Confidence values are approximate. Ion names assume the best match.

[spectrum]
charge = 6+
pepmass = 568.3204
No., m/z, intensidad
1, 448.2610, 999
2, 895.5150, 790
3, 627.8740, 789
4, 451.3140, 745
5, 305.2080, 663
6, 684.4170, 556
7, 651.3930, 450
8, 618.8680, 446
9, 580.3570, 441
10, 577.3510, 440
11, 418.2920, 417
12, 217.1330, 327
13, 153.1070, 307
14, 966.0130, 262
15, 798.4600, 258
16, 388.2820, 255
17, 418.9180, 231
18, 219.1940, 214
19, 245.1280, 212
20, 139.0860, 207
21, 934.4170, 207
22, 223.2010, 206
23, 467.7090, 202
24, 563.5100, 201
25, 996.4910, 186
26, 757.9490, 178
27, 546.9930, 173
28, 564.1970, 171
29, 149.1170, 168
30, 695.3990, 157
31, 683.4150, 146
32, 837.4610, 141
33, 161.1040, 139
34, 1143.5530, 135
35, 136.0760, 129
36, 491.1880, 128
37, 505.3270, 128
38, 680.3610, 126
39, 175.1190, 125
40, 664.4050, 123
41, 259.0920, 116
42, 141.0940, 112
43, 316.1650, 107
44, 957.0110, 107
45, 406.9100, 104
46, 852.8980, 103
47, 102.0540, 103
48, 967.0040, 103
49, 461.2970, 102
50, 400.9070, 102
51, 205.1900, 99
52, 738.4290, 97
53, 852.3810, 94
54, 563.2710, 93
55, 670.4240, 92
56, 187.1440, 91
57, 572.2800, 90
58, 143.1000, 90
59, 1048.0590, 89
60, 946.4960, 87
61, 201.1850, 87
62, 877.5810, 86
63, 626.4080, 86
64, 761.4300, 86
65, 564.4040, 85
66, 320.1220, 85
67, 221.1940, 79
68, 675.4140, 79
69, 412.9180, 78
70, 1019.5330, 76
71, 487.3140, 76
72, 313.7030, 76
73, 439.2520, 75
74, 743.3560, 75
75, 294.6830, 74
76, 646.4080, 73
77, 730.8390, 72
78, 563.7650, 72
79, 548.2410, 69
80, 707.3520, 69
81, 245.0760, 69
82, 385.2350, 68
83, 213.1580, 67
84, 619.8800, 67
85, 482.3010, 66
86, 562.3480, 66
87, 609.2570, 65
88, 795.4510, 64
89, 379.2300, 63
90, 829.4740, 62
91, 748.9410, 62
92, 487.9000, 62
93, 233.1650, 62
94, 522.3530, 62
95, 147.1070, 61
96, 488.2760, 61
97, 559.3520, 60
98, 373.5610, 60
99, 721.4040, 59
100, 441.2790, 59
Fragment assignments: y1 +K(itraq8) at 451.31 | y2 +E at 580.36 | y3 +A at 651.39 | y4 +F at 798.46 | y5 +P at 895.52 | y5^2 at 448.26 | y6^2 +K(itraq8) at 664.41 | y8^2 +DF at 795.45 | y12^2 at 1019.53 | b1 +(itraq8)-L at 418.29 | b2 +S at 505.33 | b4 +TD at 721.40 | b5^2 +K(itraq8) at 577.35 | b6^2 +T at 627.87 | b7^2 +L at 684.42 | b8^2 +F at 757.95 | b12^2 at 966.01 | b14^3 +FK(itraq8) at 837.46 | y2-H2O at 562.35 | y5-H2O^2 at 439.25 | b2-H2O at 487.31 | b6-H2O^2 at 618.87 | b7-H2O^2 at 675.41 | b8-H2O^2 at 748.94 | b12-H2O^2 at 957.01 | int(PF-CO) at 217.13 | int(DE) at 245.08 | int(PF) at 245.13 | int(PFA) at 316.17 | int(FGD) at 320.12 | int(DFK(itraq8)) at 695.40 | Imm-E at 102.05 | tag ion at 305.21
Sequences that fit:
  (itraq8)-LSTDK(itraq8)TLFGDEDFK(itraq8)PFAEK(itraq8) (confidence 0.99)
Modified residues: an iTRAQ 8-plex tag on the N-terminus, an iTRAQ 8-plex tag on K5, an iTRAQ 8-plex tag on K14 and an iTRAQ 8-plex tag on K19; Formula: C128[13C]28H246N34[15N]4O45; Bonds covered: 15 of 18; Organism: Phaeodactylum tricornutum; Measured neutral mass: 3403.879 Da; Residues the ladder does not order: T3-D4, G9-E11

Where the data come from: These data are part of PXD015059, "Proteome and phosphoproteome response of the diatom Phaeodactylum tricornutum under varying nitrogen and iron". Sample from Phaeodactylum tricornutum. Recorded for this sample: material: cells. enzyme=trypsin. MS/MS acquired on LTQ Orbitrap Velos.